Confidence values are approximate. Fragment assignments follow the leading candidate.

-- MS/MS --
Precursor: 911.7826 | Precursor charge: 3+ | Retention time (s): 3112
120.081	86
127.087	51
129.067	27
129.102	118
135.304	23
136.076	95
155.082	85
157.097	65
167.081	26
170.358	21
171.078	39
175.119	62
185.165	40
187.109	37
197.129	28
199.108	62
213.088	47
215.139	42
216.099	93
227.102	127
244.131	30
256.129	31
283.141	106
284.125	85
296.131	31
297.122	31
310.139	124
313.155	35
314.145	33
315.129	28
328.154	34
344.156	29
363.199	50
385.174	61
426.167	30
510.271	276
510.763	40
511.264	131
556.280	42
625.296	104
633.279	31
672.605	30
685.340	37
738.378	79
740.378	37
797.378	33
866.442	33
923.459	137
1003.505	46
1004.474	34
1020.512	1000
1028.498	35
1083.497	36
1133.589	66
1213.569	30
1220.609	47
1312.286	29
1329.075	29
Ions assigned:
120.081: F immonium
127.087: internal-GP-CO
129.102: a2
155.082: internal-GP
157.097: b2
175.119: y1
187.109: internal-VS
197.129: internal-LT-H2O
199.108: internal-PE-CO
215.139: internal-LT
216.099: internal-SQ
227.102: internal-PE
244.131: b3
256.129: internal-TGP
283.141: internal-PGQ
284.125: internal-GPE
297.122: internal-GQE-H2O
310.139: internal-PET-H2O
313.155: y5^2+
314.145: internal-QQG
315.129: internal-GQE
328.154: internal-PET
344.156: internal-SQQ
363.199: y3
385.174: internal-TGPE
510.271: y4
510.763: y9^2+
625.296: y5
685.340: b7
738.378: y6
866.442: y7
923.459: y8
1020.512: y9
1028.498: b10
1133.589: y10
1220.609: y11
Best hit: GVSQQGQELTTGPETSLPGQLDFTSR (99%)
Molecular formula: C115H185N33O44
Theoretical neutral mass: 2732.3253 Da
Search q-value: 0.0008
Neutral mass: 2732.326 Da

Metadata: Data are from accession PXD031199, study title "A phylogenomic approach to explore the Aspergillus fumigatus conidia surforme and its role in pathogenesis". Experimental condition: material: conidial surface peptides (trypsin shaving); medium: potato dextrose agar. Digestion enzyme: trypsin. Recorded on Q Exactive HF.